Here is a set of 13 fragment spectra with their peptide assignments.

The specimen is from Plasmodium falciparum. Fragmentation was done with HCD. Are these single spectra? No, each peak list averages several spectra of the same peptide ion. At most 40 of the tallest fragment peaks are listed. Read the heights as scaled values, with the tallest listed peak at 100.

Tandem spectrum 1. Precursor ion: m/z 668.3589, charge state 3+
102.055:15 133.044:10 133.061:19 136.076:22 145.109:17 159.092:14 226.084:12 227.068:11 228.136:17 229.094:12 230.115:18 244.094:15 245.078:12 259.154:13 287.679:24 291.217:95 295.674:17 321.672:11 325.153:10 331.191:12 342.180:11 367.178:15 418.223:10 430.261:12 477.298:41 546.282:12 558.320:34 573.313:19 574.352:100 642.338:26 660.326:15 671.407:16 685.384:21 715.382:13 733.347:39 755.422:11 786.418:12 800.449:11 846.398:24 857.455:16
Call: (+144.10)-NISNC(+57.02)ILNNLEPWK(+144.10) (secure, 99%)
Peak annotations:
291.22 → y1+ +K(+144.10)
477.30 → y2+ +W
574.35 → y3+ +P
287.68 → y3++
259.15 → b1+ +(+144.10)-N
573.31 → b4+ +ISN
733.35 → b5+ +C(+57.02)
685.38 → y4-H2O+
228.14 → internal-LN
229.09 → internal-NN
342.18 → internal-LNN
102.06 → imm. E
133.04 → imm. C(cam)
159.09 → imm. W
145.11 → intact tag

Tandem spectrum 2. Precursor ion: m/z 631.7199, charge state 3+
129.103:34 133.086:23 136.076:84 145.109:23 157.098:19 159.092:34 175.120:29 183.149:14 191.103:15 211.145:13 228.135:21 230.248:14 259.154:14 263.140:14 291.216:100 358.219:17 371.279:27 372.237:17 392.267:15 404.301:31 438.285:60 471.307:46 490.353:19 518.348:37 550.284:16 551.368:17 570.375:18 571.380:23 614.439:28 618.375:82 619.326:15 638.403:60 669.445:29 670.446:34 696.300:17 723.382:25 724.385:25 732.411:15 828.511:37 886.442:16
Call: (+144.10)-NIVFPLLGSGISLFK(+144.10) (secure, 99%)
Peak annotations:
291.22 → y1+ +K(+144.10)
438.29 → y2+ +F
551.37 → y3+ +L
638.40 → y4+ +S
259.15 → b1+ +(+144.10)-N
372.24 → b2+ +I
471.31 → b3+ +V
618.38 → b4+ +F
828.51 → b6+ +PL
358.22 → internal-FPL
145.11 → intact tag

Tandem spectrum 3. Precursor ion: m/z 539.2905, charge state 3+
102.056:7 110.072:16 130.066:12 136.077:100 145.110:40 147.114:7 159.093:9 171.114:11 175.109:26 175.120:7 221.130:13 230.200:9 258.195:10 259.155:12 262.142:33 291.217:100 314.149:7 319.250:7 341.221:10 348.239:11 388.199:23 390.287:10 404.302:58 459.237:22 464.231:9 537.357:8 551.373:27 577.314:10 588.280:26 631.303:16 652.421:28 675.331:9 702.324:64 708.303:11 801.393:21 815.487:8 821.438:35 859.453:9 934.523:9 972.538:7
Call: (+144.10)-NEAENVYTFLK(+144.10) (secure, 99%)
Taxon: Plasmodium falciparum
Peak annotations:
291.22 → y1+ +K(+144.10)
404.30 → y2+ +L
551.37 → y3+ +F
652.42 → y4+ +T
815.49 → y5+ +Y
259.16 → b1+ +(+144.10)-N
388.20 → b2+ +E
459.24 → b3+ +A
588.28 → b4+ +E
702.32 → b5+ +N
801.39 → b6+ +V
102.06 → imm. E
136.08 → imm. Y
145.11 → intact tag

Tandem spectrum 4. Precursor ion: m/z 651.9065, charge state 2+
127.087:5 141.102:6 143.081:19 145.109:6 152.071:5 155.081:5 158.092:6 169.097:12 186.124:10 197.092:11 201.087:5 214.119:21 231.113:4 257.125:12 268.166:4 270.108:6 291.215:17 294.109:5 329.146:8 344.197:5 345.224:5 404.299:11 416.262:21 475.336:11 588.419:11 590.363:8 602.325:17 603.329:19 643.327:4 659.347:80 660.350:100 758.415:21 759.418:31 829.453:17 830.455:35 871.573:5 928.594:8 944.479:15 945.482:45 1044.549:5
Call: (+144.10)-MVGPSVLALK(+144.10) (probable, 90%)
Peak annotations:
291.22 → y1+ +K(+144.10)
404.30 → y2+ +L
475.34 → y3+ +A
588.42 → y4+ +L
871.57 → y7+ +PSV
928.59 → y8+ +G
145.11 → intact tag

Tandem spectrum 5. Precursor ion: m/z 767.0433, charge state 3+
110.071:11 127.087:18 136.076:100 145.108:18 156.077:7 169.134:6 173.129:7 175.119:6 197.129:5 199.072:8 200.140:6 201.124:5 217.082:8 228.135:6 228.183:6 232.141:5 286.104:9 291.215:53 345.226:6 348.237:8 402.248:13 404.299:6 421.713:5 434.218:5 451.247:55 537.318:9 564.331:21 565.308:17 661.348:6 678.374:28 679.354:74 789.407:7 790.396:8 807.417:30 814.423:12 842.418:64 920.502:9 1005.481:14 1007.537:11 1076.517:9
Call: (+144.10)-SIGYNYYASESIENLC(+57.02)K(+144.10) (secure, 99%)
Taxon: Plasmodium falciparum
Peak annotations:
291.22 → y1+ +K(+144.10)
451.25 → y2+ +C(+57.02)
564.33 → y3+ +L
678.37 → y4+ +N
807.42 → y5+ +E
920.50 → y6+ +I
1007.54 → y7+ +S
232.14 → b1+ +(+144.10)-S
345.23 → b2+ +I
402.25 → b3+ +G
565.31 → b4+ +Y
679.35 → b5+ +N
842.42 → b6+ +Y
1005.48 → b7+ +Y
1076.52 → b8+ +A
434.22 → y2-NH3+
789.41 → y5-H2O+
790.40 → y5-NH3+
661.35 → b5-H2O+
537.32 → a4+
814.42 → a6+
173.13 → internal-SI-CO
199.07 → internal-SE-H2O
200.14 → internal-NL-CO
201.12 → internal-SI
217.08 → internal-SE
228.14 → internal-NL
136.08 → imm. Y
145.11 → intact tag

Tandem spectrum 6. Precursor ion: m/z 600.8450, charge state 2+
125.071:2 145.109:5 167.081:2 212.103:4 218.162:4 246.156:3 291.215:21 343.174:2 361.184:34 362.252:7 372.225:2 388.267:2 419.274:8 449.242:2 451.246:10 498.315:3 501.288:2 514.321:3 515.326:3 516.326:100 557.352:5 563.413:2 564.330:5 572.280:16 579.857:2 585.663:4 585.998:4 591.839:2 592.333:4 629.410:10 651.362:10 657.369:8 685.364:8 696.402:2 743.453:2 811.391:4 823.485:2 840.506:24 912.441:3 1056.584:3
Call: (+144.10)-TDPNLPGAK(+144.10) (secure, 99%)
Peak annotations:
291.22 → y1+ +K(+144.10)
362.25 → y2+ +A
419.27 → y3+ +G
516.33 → y4+ +P
629.41 → y5+ +L
743.45 → y6+ +N
840.51 → y7+ +P
246.16 → b1+ +(+144.10)-T
361.18 → b2+ +D
572.28 → b4+ +PN
685.36 → b5+ +L
498.32 → y4-H2O+
823.49 → y7-NH3+
343.17 → b2-H2O+
218.16 → a1+
657.37 → a5+
591.84 → parent-H2O++
592.33 → parent-NH3++
212.10 → internal-PN
145.11 → intact tag

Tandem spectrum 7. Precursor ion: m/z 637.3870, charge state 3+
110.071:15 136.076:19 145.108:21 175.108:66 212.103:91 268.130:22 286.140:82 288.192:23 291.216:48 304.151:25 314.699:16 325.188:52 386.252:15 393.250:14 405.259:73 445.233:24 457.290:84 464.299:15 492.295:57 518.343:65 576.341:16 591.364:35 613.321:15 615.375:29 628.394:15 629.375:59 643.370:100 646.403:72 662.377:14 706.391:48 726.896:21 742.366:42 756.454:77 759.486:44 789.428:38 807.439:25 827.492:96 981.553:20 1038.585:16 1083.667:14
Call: (+144.10)-QLAWIAPNLIQLNK(+144.10) (secure, 99%)
Peak annotations:
291.22 → y1+ +K(+144.10)
405.26 → y2+ +N
518.34 → y3+ +L
646.40 → y4+ +Q
759.49 → y5+ +I
1083.67 → y8+ +PNL
386.25 → b2+ +(+144.10)-QL
457.29 → b3+ +A
643.37 → b4+ +W
756.45 → b5+ +I
827.49 → b6+ +A
1038.59 → b8+ +PN
628.39 → y4-H2O+
629.38 → y4-NH3+
615.38 → a4+
212.10 → internal-PN
325.19 → internal-PNL
145.11 → intact tag

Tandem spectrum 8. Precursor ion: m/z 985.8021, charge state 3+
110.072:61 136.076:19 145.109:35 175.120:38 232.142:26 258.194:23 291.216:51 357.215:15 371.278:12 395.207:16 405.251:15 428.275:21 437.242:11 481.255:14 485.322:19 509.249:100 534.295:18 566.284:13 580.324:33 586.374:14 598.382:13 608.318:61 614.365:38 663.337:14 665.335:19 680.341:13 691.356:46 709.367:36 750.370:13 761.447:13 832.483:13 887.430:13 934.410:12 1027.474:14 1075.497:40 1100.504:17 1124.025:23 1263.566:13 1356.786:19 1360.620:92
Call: (+144.10)-SYNVTPPPIEESHPYYQEIYNDR (secure, 99%)
Peak annotations:
175.12 → y1+ +R
680.34 → y5+
1100.50 → y8+ +YQE
1263.57 → y9+ +Y
1360.62 → y10+ +P
1075.50 → y17++
1124.03 → y18++ +P
232.14 → b1+ +(+144.10)-S
395.21 → b2+ +Y
509.25 → b3+ +N
608.32 → b4+ +V
709.37 → b5+ +T
691.36 → b5-H2O+
481.26 → a3+
580.32 → a4+
405.25 → internal-PPPI
437.24 → internal-PPIE
534.30 → internal-PPPIE
566.28 → internal-PPIEE
663.34 → internal-PPPIEE
110.07 → imm. H
136.08 → imm. Y
145.11 → intact tag

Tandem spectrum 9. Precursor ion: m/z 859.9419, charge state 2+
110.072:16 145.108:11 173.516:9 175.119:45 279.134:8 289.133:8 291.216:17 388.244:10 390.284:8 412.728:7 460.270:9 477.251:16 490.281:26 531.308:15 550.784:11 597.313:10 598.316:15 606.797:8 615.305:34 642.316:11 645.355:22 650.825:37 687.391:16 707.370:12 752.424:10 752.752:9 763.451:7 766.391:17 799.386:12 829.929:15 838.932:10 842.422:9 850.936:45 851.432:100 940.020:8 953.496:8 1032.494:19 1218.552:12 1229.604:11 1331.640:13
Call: (+144.10)-SRLGEHEFEALMR (secure, 99%)
Peak annotations:
175.12 → y1+ +R
490.28 → y4+ +ALM
766.39 → y6+ +FE
1032.49 → y8+ +HE
1218.55 → y10+ +GE
1331.64 → y11+ +L
388.24 → b2+ +(+144.10)-SR
687.39 → b5+ +LGE
412.73 → b6++ +H
953.50 → b7+ +E
477.25 → b7++
550.78 → b8++ +F
1229.60 → b9+ +E
615.31 → b9++
650.83 → b10++ +A
707.37 → b11++ +L
289.13 → y2-NH3+
606.80 → b9-NH3++
642.32 → b10-NH3++
850.94 → parent-H2O++
851.43 → parent-NH3++
110.07 → imm. H
145.11 → intact tag

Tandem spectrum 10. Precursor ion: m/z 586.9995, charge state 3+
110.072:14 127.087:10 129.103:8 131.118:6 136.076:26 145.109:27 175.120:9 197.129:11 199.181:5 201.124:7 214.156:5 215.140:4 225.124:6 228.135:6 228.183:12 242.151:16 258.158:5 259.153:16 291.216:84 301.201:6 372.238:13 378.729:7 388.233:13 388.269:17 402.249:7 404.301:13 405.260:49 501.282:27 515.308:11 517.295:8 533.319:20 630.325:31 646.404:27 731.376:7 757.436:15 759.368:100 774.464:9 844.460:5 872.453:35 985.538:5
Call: (+144.10)-NLEEEIIQLQNK(+144.10) (secure, 99%)
Peak annotations:
291.22 → y1+ +K(+144.10)
405.26 → y2+ +N
533.32 → y3+ +Q
646.40 → y4+ +L
774.46 → y5+ +Q
259.15 → b1+ +(+144.10)-N
372.24 → b2+ +L
501.28 → b3+ +E
630.33 → b4+ +E
759.37 → b5+ +E
872.45 → b6+ +I
985.54 → b7+ +I
388.23 → y2-NH3+
515.31 → y3-H2O+
757.44 → y5-NH3+
731.38 → a5+
844.46 → a6+
214.16 → internal-IQ-CO
242.15 → internal-IQ
145.11 → intact tag

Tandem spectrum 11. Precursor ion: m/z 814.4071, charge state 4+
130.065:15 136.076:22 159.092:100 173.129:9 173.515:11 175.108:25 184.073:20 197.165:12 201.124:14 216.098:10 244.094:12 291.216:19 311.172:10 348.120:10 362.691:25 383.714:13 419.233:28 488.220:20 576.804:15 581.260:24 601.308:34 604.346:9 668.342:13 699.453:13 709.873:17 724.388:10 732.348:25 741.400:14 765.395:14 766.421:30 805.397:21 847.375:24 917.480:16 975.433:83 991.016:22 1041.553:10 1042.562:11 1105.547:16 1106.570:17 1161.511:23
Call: (+144.10)-NDNIMDQWIFSSLQSLINSVHTEM(+15.99)K(+144.10) (secure, 99%)
Peak annotations:
291.22 → y1+ +K(+144.10)
668.34 → y4+ +TEM(+15.99)
805.40 → y5+ +H
1105.55 → y8+ +NSV
709.87 → y11++ +SLI
917.48 → y15++
991.02 → y16++ +F
488.22 → b3+ +(+144.10)-NDN
601.31 → b4+ +I
732.35 → b5+ +M
847.38 → b6+ +D
975.43 → b7+ +Q
1161.51 → b8+ +W
604.35 → y4-CH4SO+
741.40 → y5-CH4SO+
1041.55 → y8-CH4SO+
765.40 → y12-NH3++
173.13 → internal-SL-CO
201.12 → internal-SL
216.10 → internal-QS
244.09 → internal-DQ
159.09 → imm. W
1042.56 → y8-CH4SO+ iso1

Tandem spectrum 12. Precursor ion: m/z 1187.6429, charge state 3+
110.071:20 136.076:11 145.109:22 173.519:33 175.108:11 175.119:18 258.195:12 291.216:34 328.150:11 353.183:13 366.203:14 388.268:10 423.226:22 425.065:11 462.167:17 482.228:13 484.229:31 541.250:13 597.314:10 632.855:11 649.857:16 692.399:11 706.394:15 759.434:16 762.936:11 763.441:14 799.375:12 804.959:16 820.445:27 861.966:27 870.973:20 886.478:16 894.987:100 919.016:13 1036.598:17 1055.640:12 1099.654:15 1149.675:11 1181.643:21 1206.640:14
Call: (+144.10)-SHDISDIK(+144.10)NIIDTILQSDDITDEQK(+144.10)K(+144.10) (probable, 90%)
Peak annotations:
291.22 → y1+ +K(+144.10)
1036.60 → y6+
1149.68 → y7+ +I
632.86 → y8++ +D
484.23 → b3+ +(+144.10)-SHD
597.31 → b4+ +I
799.38 → b6+ +SD
649.86 → b9++ +IK(+144.10)N
706.39 → b10++ +I
762.94 → b11++ +I
820.45 → b12++ +D
870.97 → b13++ +T
1206.64 → b19++
861.97 → b13-H2O++
919.02 → b14-NH3++
1181.64 → parent-H2O+++
110.07 → imm. H
145.11 → intact tag
763.44 → b11++ iso1

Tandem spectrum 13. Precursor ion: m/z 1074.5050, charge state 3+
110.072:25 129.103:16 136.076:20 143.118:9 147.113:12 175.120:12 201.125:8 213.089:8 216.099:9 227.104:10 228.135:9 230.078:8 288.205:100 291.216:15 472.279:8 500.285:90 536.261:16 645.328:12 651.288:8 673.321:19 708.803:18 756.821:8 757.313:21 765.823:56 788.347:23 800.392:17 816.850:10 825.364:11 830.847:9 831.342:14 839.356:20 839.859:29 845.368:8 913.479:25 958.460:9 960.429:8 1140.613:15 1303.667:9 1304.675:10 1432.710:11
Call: (+144.10)-NYNHNGINNDDNFIEYNILNADPDLR (probable, 90%)
Peak annotations:
175.12 → y1+ +R
288.21 → y2+ +L
500.29 → y4+ +PD
800.39 → y7+ +NAD
913.48 → y8+ +L
1140.61 → y10+ +NI
1303.67 → y11+ +Y
1432.71 → y12+ +E
536.26 → b3+ +(+144.10)-NYN
673.32 → b4+ +H
756.82 → b12-NH3++
645.33 → a4+
213.09 → internal-DP
228.14 → internal-IN
230.08 → internal-ND
110.07 → imm. H
136.08 → imm. Y
1304.68 → y11+ iso1